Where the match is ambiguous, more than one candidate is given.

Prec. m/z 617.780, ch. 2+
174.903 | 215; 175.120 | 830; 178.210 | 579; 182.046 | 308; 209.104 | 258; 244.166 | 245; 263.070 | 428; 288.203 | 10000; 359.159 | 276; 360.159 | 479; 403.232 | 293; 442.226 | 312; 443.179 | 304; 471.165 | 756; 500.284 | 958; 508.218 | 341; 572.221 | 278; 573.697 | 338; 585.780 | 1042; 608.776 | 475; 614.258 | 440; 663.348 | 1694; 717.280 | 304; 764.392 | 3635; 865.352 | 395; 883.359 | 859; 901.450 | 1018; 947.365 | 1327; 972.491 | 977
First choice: DM[Oxidation]AHTYPDLR
ID confidence: very strong
Alternatives: n/a
Modifications: oxidation on M2
Chemical formula: C52H79N15O18S
Calculated monoisotopic mass: 1233.5448 Da
Backbone bonds with an ion: 8 of 9
Assigned peaks:
174.903 | 215 = n/a; 175.120 | 830 = y1; 178.210 | 579 = n/a; 182.046 | 308 = n/a; 209.104 | 258 = int AH; 244.166 | 245 = n/a; 263.070 | 428 = b2; 288.203 | 10000 = y2; 359.159 | 276 = n/a; 360.159 | 479 = n/a; 403.232 | 293 = y3; 442.226 | 312 = y7-H2O 2+; 443.179 | 304 = n/a; 471.165 | 756 = b4; 500.284 | 958 = y4; 508.218 | 341 = b5-CH4SO; 572.221 | 278 = b5; 573.697 | 338 = n/a; 585.780 | 1042 = parent-CH4SO 2+; 608.776 | 475 = parent-H2O 2+; 614.258 | 440 = n/a; 663.348 | 1694 = y5; 717.280 | 304 = n/a; 764.392 | 3635 = y6; 865.352 | 395 = n/a; 883.359 | 859 = b8-CH4SO; 901.450 | 1018 = y7; 947.365 | 1327 = b8; 972.491 | 977 = y8

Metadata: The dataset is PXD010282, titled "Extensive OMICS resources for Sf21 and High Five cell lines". The study covers Spodoptera frugiperda and Trichoplusia ni. The sample: strain: High Five; material: cells; extract: tryptic peptides, high pH reversed-phase prefractionated; method: MaxQuant Andromeda peak list, HCD FTMS. The proteins were cleaved with trypsin. The software merged each recognised isotope cluster into one peak at charge 1.